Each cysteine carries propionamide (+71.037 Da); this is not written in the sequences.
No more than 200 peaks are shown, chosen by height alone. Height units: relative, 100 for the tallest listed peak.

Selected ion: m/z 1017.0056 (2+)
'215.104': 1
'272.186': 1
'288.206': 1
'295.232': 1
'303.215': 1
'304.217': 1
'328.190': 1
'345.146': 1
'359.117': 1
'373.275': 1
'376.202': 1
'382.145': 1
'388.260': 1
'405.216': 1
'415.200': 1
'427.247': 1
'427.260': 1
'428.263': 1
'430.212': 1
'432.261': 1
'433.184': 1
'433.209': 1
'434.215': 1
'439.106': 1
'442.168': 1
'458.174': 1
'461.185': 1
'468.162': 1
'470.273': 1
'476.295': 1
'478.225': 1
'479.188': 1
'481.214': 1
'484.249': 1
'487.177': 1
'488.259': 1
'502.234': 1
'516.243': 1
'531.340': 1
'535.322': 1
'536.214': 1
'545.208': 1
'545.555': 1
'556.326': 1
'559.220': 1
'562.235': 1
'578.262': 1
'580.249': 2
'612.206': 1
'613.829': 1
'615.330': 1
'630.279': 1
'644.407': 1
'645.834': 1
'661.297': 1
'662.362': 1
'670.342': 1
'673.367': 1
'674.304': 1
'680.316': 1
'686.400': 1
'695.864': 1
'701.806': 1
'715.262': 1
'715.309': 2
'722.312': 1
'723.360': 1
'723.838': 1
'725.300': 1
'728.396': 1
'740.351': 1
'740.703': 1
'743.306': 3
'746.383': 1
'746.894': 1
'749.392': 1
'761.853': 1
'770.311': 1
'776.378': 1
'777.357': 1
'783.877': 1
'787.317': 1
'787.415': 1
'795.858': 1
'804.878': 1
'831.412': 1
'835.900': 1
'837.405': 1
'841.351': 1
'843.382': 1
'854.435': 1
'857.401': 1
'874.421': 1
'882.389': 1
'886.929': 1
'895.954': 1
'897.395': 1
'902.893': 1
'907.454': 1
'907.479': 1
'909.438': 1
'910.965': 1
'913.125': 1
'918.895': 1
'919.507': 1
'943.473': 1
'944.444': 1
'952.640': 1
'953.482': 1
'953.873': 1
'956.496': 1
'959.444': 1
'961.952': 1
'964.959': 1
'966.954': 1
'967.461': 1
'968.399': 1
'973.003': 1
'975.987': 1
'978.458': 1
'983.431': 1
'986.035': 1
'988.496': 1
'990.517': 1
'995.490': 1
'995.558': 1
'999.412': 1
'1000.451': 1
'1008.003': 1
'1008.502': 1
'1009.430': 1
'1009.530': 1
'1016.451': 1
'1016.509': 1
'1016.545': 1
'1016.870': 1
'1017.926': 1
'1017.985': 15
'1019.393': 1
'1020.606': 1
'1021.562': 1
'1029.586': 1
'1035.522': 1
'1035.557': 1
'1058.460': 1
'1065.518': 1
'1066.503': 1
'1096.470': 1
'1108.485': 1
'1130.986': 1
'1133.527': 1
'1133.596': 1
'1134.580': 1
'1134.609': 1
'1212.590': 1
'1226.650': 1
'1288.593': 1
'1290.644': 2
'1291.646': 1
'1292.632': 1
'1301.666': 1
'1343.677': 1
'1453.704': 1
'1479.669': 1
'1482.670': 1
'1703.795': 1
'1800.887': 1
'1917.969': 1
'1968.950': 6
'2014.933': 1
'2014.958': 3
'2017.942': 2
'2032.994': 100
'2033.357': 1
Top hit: DVIVQDDDVDCTLVEKR
Assignment confidence: toss-up, 60%
Competing matches: -
Annotation: [(2032.994, "prec"), (328.190, "b3"), (427.260, "b4"), (1800.887, "y15-H2O"), (432.261, "y3"), (1917.969, "y16"), (644.407, "y5"), (919.507, "y7"), (1008.502, "prec-NH3^2+"), (1008.003, "prec-H2O^2+"), (1133.596, "y9"), (303.215, "y2"), (215.104, "b2"), (882.389, "b8-H2O"), (1096.470, "b10-H2O"), (670.342, "b6")]

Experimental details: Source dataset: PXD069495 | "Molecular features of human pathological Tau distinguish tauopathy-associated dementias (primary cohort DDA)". The biological material was derived from Homo sapiens. Sample conditions: material: cerebral cortex; clinical group: Alzheimer disease; extract: sarkosyl-insoluble fraction. Enzyme used for proteolysis: trypsin. Instrument for these spectra: timsTOF Pro.